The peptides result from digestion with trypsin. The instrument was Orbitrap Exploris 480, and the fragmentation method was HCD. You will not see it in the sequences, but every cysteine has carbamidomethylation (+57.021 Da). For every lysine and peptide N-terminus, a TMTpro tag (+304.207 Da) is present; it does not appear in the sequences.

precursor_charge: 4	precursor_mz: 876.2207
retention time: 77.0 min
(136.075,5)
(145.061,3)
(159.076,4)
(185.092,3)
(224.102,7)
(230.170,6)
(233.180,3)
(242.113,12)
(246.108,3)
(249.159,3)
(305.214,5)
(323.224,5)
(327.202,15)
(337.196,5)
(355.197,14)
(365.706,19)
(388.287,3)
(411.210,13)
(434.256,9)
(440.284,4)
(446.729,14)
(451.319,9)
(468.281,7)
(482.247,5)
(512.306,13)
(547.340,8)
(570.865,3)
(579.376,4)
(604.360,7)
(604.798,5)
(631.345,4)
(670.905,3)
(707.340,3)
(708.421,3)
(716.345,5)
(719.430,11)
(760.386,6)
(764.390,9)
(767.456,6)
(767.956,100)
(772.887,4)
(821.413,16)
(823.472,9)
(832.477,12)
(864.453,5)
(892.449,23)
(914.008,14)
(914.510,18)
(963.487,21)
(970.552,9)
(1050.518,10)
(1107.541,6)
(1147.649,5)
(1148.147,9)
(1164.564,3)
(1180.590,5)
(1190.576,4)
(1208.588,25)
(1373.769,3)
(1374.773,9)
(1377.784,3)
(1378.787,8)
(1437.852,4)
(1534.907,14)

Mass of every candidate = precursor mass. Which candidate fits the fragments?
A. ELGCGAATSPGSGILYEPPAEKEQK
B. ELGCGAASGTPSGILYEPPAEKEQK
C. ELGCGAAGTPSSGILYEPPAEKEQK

Which one? B, ELGCGAASGTPSGILYEPPAEKEQK. Looking at matched b and y ions, we get 20 for A, 24 for B and 20 for C.

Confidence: firm, 99%
Fragment matches: 136.075 Y immonium, 145.061 int. SG, 159.076 int. AS, 185.092 int. PS, 224.102 int. PSG-H2O, 242.113 int. PSG, 246.108 int. SGT, 305.214 whole tag, 355.197 int. PSGI, 434.256 b1, 451.319 y1, 468.281 int. PSGIL, 512.306 y8 3+, 547.340 b2, 570.865 y4 2+, 579.376 y2, 604.360 b3, 631.345 int. PSGILY, 670.905 y6 2+, 708.421 y3, 719.430 y7 2+, 764.390 b4, 767.956 y8 2+, 821.413 b5, 823.472 y9-H2O 2+, 832.477 y9 2+, 864.453 a6, 892.449 b6, 914.008 y10 2+, 914.510 y10 2+ isotope, 963.487 b7, 970.552 y11 2+, 1050.518 b8, 1107.541 b9, 1147.649 y15 2+, 1148.147 y15 2+ isotope, 1180.590 a10, 1190.576 b10-H2O, 1208.588 b10, 1437.852 y7, 1534.907 y8